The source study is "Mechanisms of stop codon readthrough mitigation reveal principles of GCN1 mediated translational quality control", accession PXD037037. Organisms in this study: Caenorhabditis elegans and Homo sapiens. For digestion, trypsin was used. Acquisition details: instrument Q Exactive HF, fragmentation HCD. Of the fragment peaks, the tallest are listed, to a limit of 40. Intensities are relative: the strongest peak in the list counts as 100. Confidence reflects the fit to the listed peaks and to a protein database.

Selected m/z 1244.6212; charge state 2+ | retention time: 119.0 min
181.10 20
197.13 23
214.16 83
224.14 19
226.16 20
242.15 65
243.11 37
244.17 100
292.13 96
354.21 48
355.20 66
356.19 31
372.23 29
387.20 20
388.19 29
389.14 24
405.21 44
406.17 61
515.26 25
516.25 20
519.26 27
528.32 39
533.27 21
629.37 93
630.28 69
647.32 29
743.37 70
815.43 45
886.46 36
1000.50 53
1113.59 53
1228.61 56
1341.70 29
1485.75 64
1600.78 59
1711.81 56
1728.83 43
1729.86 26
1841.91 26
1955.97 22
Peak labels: 244.17 (y2), 292.13 (int(YQ)), 629.37 (y6), 214.16 (a2), 743.37 (y15++), 630.28 (b5-NH3), 355.20 (y3-NH3), 242.15 (b2), 1485.75 (y15), 406.17 (int(YQN)), 1600.78 (y16), 1228.61 (y12), 1711.81 (y17-NH3), 1113.59 (y11), 1000.50 (y10), 354.21 (y3-H2O), 815.43 (y8), 405.21 (b3), 1728.83 (y17), 528.32 (y5), 243.11 (int(QN)), 886.46 (y9), 356.19 (int(QNI)), 647.32 (b5), 388.19 (b3-NH3), 372.23 (y3), 1341.70 (y13), 519.26 (int(IYQN)), 1841.91 (y18), 515.26 (b4-H2O), 1955.97 (y19), 533.27 (b4), 226.16 (y2-H2O), 387.20 (b3-H2O), 516.25 (b4-NH3), 224.14 (b2-H2O)
Proposed sequence: QIYQNIQDGSLDLNAADTGVQPK, 0.99
PTMs: none
Error: +1.5 ppm
Bond coverage: 17 of 22
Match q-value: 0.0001
Observed mass: 2487.228 Da